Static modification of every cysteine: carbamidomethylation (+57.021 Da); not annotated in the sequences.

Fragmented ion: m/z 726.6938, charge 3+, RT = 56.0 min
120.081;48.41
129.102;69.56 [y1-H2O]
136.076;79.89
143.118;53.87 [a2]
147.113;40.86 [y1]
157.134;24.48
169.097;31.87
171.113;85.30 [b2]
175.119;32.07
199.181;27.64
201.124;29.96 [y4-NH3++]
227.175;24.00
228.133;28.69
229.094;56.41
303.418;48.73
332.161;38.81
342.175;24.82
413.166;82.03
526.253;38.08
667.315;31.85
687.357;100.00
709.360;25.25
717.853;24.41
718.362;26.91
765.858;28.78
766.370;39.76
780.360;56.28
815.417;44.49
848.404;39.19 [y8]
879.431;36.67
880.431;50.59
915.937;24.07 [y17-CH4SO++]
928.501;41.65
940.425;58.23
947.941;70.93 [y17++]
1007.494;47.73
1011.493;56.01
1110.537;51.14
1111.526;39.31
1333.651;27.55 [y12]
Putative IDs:
  VALSNM[Oxidation]NVVEEKDAEDASLK (90%)
Chemical formula: C90H152N24O36S; Calculated monoisotopic mass: 2177.0522 Da; Error: +3.4 ppm; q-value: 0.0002; Protein match: Aminopeptidase (Npepps, A0A2B4S8M8); Species: Stylophora pistillata; Order not shown by the fragments: V1-A2, S4-V8, V9-K12, D13-L19

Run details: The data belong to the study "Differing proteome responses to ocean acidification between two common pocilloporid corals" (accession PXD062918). Sample from Stylophora pistillata. Conditions of this sample: material: whole body tissue; treatment: seawater pCO2 ~480 ppm (control); time: 62 days; medium: seawater at 28 C; method: Q Exactive HF, label-free. Cleavage enzyme: trypsin. Note that fragmentation was by HCD.